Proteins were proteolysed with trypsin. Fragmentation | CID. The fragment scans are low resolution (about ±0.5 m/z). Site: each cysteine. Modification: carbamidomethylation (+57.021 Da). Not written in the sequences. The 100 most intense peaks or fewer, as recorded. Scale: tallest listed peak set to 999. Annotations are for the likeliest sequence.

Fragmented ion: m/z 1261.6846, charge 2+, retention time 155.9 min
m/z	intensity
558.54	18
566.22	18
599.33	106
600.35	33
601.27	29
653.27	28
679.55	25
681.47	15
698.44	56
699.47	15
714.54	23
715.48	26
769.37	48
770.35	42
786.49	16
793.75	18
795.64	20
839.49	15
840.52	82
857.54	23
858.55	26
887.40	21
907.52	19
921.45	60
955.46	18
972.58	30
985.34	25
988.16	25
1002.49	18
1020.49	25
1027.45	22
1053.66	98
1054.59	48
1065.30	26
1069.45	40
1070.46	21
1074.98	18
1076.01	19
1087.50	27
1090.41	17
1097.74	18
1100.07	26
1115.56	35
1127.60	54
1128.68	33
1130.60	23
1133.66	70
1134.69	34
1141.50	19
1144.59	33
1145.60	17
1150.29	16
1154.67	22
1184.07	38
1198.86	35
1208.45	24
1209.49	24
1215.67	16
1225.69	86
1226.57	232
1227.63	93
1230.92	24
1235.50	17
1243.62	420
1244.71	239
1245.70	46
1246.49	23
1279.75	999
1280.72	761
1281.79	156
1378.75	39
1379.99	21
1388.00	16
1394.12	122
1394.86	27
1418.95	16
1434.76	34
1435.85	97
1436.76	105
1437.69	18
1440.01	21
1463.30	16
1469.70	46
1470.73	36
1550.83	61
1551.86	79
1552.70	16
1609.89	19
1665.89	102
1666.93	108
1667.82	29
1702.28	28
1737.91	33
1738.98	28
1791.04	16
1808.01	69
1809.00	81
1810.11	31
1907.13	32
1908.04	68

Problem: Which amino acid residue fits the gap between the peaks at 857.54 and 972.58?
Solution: The observed gap, 115.04, agrees with the residue mass of aspartate (D), 115.03.

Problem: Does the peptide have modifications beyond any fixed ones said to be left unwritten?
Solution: No, nothing to report.

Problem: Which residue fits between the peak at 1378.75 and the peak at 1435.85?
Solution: The residue matching the gap of 57.10 is glycine (G), residue mass 57.02.

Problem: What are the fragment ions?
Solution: 714.54 -> y6 | 1053.66 -> y9 | 1279.75 -> y11 | 1378.75 -> y12 | 1435.85 -> y13 | 1550.83 -> y14 | 1665.89 -> y15 | 1808.01 -> y17 | 1907.13 -> y18 | 715.48 -> b6 | 786.49 -> b7 | 857.54 -> b8 | 972.58 -> b9 | 1087.50 -> b10 | 1144.59 -> b11 | 1243.62 -> b12 | 1469.70 -> b14 | 599.33 -> b5-NH3 | 698.44 -> b6-NH3 | 769.37 -> b7-NH3 | 839.49 -> b8-H2O | 840.52 -> b8-NH3 | 955.46 -> b9-NH3 | 1069.45 -> b10-H2O | 1127.60 -> b11-NH3 | 1225.69 -> b12-H2O | 1226.57 -> b12-NH3 | 600.35 -> b5-NH3 iso1 | 699.47 -> b6-NH3 iso1 | 1054.59 -> y9 iso1 | 1128.68 -> b11-NH3 iso1 | 1145.60 -> b11 iso1 | 1227.63 -> b12-NH3 iso1 | 1244.71 -> b12 iso1 | 1280.72 -> y11 iso1 | 1436.76 -> y13 iso1 | 1470.73 -> b14 iso1 | 1666.93 -> y15 iso1

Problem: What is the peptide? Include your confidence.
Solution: QLINFVAADDGVPEPEIIIEVLK (high)

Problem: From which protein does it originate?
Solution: Cytochrome c oxidase subunit 5A, mitochondrial (CGI_10015197, K1PVD7), residues 72 to 94 (not unique: other genes encoding it, 4).